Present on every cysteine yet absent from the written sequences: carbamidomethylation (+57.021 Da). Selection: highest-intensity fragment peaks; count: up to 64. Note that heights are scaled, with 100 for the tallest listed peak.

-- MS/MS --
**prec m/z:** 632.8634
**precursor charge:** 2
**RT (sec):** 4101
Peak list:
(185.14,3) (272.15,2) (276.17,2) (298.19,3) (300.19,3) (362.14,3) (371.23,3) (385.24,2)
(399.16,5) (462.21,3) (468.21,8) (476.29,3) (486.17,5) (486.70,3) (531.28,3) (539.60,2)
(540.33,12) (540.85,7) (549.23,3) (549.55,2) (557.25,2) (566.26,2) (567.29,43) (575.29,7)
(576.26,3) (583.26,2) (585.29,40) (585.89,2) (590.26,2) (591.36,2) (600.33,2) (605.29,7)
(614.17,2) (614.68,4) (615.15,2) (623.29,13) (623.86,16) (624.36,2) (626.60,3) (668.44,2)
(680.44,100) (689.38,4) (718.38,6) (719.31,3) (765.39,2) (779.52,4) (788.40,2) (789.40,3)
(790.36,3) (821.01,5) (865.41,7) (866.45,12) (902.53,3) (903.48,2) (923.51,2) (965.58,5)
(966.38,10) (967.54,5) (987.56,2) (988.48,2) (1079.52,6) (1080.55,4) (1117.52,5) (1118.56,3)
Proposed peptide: LATLHSIGVPEK
Confidence in the match: strong, 90%
Could also be: LATLSHIGVPEK [very weak, 5%]
Mods: none
Chemical formula: C57H97N15O17
Error: -5.1 ppm
Share of listed intensity explained: 26%
Bonds covered: 4 of 11
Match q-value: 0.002
Source protein: Cilia- and flagella-associated protein 45 (AB1Y20_011796, A0AB34IJ60)
Position in protein: 471-482
Observed mass: 1263.712 Da
Interpreted peaks under the best match: 185.14 (b2) | 276.17 (y2) | 371.23 (a4) | 399.16 (b4) | 567.29 (y11-H2O++) | 605.29 (b6-H2O) | 623.29 (b6) | 623.86 (parent-H2O++) | 718.38 (b7-H2O) | 719.31 (b7-H2O iso1) | 866.45 (y8)

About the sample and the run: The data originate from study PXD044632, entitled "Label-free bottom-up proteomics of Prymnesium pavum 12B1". Source species: Prymnesium parvum. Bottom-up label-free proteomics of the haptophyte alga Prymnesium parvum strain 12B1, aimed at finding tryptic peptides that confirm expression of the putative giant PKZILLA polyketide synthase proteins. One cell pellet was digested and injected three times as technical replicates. Cleaved with trypsin. Fragmentation: CID; instrument: Orbitrap Fusion. Fragment masses are of low resolution, good to about 0.5 m/z.